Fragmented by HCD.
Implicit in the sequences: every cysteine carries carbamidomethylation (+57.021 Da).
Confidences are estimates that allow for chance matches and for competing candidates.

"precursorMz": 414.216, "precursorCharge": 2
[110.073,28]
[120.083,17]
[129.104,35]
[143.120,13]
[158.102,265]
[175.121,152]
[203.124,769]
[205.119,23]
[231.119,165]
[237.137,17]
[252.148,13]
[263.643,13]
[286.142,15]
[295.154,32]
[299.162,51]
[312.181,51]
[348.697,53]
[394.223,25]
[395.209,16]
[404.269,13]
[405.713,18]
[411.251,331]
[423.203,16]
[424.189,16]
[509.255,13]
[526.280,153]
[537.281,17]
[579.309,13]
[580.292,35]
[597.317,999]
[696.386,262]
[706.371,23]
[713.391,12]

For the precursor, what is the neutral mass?
The calculation (m/z − 1.00728) × 2 returns 826.417 Da.

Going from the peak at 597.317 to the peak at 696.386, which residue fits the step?
The residue matching the gap of 99.069 is valine (V), residue mass 99.068.

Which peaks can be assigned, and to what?
175.121 y1 +R, 312.181 y2 +H, 411.251 y3 +V, 526.280 y4 +D, 263.643 y4^2+, 597.317 y5 +A, 299.162 y5^2+, 696.386 y6 +V, 348.697 y6^2+, 231.119 b2 +MV, 295.154 y2-NH3, 394.223 y3-NH3, 509.255 y4-NH3, 579.309 y5-H2O, 580.292 y5-NH3, 203.124 a2, 237.137 int(VH), 286.142 int(VAD), 423.203 int(ADVH), 110.073 immonium H

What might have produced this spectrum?
MVADVHR
Confidence: 99%

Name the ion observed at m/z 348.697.
m/z 348.697, ion y6^2+, the last 6 residues (VADVHR), charge 2+.